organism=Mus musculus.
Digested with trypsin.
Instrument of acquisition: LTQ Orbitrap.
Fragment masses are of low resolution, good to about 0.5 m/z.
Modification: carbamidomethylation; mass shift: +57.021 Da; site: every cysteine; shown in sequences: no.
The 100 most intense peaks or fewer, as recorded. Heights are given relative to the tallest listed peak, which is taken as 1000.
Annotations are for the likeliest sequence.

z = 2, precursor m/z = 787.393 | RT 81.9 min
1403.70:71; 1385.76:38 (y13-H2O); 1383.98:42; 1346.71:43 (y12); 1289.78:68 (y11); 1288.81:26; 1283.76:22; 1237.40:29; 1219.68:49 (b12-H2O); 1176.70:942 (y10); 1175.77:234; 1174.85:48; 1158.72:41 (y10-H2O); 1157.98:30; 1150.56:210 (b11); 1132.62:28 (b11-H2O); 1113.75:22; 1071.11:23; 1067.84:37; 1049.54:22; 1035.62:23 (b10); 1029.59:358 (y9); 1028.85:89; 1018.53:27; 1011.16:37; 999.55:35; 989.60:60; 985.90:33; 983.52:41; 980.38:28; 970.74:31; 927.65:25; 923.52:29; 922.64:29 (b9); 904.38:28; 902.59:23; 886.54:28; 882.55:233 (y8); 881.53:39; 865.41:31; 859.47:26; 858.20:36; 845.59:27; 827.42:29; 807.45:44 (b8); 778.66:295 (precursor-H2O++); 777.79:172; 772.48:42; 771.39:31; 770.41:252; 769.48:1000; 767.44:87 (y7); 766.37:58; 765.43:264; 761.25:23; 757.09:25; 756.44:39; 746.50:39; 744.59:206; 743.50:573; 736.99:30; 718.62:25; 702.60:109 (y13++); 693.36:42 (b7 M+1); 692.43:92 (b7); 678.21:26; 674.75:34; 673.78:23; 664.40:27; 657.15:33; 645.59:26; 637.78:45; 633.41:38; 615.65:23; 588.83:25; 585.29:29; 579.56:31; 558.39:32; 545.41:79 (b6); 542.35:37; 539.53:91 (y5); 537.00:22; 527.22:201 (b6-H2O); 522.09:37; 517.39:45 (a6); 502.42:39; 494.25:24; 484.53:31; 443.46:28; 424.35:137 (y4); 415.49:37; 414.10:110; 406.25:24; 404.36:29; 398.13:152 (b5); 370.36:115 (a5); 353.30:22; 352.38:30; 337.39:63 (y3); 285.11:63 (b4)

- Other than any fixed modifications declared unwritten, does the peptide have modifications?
  Yes, the peptide bears a heavy SILAC label on K15.

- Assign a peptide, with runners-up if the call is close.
  GIGGIFFDDLDSPSK(+6.02)
Assignment confidence: 99%

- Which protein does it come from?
  Oxygen-dependent coproporphyrinogen-III oxidase, mitochondrial (Cpox, P36552), residues 322 to 336.

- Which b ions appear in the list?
  b4, b5, b6, b7, b8, b9, b10 and b11.